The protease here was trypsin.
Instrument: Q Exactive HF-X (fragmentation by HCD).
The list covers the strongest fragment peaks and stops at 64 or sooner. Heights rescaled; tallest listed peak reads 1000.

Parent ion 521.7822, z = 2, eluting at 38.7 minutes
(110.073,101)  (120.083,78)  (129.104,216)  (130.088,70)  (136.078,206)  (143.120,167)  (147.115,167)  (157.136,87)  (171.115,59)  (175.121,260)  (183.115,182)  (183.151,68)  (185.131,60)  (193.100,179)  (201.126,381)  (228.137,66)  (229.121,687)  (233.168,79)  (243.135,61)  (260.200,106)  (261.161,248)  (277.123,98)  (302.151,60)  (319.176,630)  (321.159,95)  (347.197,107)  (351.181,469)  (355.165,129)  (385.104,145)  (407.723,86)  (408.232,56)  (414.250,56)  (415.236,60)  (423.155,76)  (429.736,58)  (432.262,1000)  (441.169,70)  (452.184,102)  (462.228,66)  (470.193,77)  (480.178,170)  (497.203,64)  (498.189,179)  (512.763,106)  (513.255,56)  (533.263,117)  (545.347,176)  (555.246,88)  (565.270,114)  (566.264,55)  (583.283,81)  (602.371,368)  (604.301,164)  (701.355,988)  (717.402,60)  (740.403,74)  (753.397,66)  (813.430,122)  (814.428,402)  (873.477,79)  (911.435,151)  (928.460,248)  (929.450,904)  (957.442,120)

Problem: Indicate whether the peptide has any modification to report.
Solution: None to report.

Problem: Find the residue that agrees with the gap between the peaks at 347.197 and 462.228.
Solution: The spacing comes out at 115.031. That corresponds to aspartate (D), residue mass 115.027.

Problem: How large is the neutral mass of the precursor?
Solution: 1041.550 Da, i.e. (m/z − 1.00728) × 2.

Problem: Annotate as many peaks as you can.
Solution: y1-H2O 129.104; y1-NH3 130.088; y1 147.115; a2 201.126; b2 229.121; y3 347.197; y7++ 351.181; internal-PAAD 355.165; y8++ 407.723; y4 462.228; y5 533.263; internal-PAADAE 555.246; y6 604.301; y7 701.355

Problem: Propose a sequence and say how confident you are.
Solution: IDLPAADAEK (0.99)

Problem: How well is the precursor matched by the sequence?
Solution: Calculated m/z 521.7744 implies an error of +15.0 ppm.